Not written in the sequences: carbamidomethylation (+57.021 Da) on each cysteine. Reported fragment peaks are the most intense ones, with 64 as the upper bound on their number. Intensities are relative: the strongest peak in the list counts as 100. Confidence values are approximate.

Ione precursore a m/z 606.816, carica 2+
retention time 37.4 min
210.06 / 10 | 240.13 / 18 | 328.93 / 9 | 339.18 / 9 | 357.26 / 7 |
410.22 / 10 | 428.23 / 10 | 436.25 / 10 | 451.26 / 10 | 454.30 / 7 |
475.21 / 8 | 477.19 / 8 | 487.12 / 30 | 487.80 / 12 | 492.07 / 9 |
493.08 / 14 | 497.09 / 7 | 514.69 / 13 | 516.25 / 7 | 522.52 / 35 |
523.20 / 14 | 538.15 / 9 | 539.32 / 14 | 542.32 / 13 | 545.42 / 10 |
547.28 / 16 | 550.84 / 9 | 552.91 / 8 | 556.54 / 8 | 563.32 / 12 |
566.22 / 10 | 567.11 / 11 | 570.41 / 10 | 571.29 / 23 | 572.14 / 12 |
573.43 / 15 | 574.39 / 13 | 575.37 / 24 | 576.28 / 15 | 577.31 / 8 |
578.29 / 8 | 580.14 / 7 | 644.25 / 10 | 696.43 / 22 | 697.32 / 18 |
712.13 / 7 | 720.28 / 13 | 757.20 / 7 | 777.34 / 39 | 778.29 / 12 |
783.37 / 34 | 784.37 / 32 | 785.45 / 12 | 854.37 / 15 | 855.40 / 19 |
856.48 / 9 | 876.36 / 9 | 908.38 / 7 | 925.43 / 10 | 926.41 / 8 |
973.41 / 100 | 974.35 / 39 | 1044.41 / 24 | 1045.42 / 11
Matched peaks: 720.28 is y6, 777.34 is y7 +G, 876.36 is y8 +V, 973.41 is y9 +P, 1044.41 is y10 +A, 522.52 is y10(2+), 240.13 is b3 +PAA, 436.25 is b5 +PV, 493.08 is b6 +G, 475.21 is b6-H2O, 578.29 is a7, 778.29 is y7 13C, 974.35 is y9 13C, 1045.42 is y10 13C
Shortlist: {"PAAPVGLSETDR": "80%"}
Precursor neutral mass: 1211.617 Da

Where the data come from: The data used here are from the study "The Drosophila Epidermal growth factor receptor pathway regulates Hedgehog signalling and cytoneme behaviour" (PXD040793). The sample was obtained from Drosophila melanogaster. The protease used was trypsin. Instrument used: LTQ Orbitrap Velos. Fragmentation used: CID. Fragment m/z values are accurate only to about 0.5.